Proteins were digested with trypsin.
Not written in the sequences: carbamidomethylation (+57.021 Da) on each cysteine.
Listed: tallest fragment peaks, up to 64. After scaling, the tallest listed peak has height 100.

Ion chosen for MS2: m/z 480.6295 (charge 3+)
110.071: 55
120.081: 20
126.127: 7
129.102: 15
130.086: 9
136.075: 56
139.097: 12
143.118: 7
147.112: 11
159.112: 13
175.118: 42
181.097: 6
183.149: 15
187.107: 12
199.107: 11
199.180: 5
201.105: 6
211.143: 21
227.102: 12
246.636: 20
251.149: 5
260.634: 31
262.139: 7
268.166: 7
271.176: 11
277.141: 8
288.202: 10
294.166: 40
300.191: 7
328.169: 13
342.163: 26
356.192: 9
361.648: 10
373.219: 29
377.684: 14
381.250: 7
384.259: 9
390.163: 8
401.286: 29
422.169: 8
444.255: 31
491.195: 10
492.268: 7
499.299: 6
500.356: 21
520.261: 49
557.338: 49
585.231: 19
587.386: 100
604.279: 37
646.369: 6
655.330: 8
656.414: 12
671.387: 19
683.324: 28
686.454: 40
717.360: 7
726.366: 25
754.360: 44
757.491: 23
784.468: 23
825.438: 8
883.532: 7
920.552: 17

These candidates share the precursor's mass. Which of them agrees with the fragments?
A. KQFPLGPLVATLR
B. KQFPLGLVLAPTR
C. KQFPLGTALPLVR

Select B (KQFPLGLVLAPTR).

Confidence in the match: 99%
Fragment ions: 120.081 = b_2-H2O^2; 175.118 = y_1; 356.192 = y_3-NH3; 373.219 = y_3; 444.255 = y_4; 557.338 = y_5; 671.387 = b_6; 784.468 = b_7; 883.532 = b_8